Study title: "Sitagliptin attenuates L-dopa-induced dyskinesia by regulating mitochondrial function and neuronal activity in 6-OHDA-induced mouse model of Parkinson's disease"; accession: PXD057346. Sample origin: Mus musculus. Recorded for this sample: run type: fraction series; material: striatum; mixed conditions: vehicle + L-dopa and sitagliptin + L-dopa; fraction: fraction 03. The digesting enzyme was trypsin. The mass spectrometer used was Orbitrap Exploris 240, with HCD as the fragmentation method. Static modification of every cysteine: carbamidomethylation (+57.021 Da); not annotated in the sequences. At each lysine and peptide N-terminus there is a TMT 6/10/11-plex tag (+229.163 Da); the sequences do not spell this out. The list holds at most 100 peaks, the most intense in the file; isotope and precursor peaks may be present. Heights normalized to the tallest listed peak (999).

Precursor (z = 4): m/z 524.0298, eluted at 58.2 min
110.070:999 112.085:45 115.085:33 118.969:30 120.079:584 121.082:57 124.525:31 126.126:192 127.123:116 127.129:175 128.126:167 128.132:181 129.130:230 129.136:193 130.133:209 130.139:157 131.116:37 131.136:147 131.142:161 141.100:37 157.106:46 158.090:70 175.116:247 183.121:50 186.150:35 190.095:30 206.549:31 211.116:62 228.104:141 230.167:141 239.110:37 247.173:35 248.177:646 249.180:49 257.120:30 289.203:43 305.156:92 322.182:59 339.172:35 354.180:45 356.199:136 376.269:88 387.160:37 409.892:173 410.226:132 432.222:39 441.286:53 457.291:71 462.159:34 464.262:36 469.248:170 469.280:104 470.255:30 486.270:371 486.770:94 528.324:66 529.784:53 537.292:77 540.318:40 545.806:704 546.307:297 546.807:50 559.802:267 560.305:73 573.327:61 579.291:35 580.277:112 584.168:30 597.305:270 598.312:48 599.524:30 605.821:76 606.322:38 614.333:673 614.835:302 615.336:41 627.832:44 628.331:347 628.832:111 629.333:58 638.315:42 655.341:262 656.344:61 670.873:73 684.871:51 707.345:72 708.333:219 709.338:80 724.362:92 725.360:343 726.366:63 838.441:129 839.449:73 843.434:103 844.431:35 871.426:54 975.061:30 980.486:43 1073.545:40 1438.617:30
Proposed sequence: RAQLADSFHLQQFFR
Estimated confidence: very strong
Alternative assignments: n/a
Calculated mass: 2092.1169 Da
Error: -12.8 ppm
Share of listed intensity explained: 55%
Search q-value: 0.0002
Observed mass: 2092.090 Da
Order not shown by the fragments: R1-S7
Peak annotations:
ion	m/z
imm. H	110.070
imm. R-NH3	112.085
imm. F	120.079
imm. F M+1	121.082
reporter ion	126.126
reporter ion	127.123
reporter ion	127.129
reporter ion	128.126
reporter ion	128.132
reporter ion	129.130
reporter ion	129.136
reporter ion	130.133
reporter ion	130.139
reporter ion	131.136
reporter ion	131.142
y1-H2O	157.106
y1-NH3	158.090
y1	175.116
intact tag	230.167
internal-QQ	257.120
y2-NH3	305.156
y2	322.182
y3	469.248
y3 M+1	470.255
b7++	486.270
b7++ M+1	486.770
b8++	559.802
b8++ M+1	560.305
y4-H2O	579.291
y4-NH3	580.277
y4	597.305
y4 M+1	598.312
b9++	628.331
b9++ M+1	628.832
b9++ M+2	629.333
b10++	684.871
y5-NH3	708.333
y5-NH3 M+1	709.338
y5	725.360
y5 M+1	726.366
y6	838.441
y6 M+1	839.449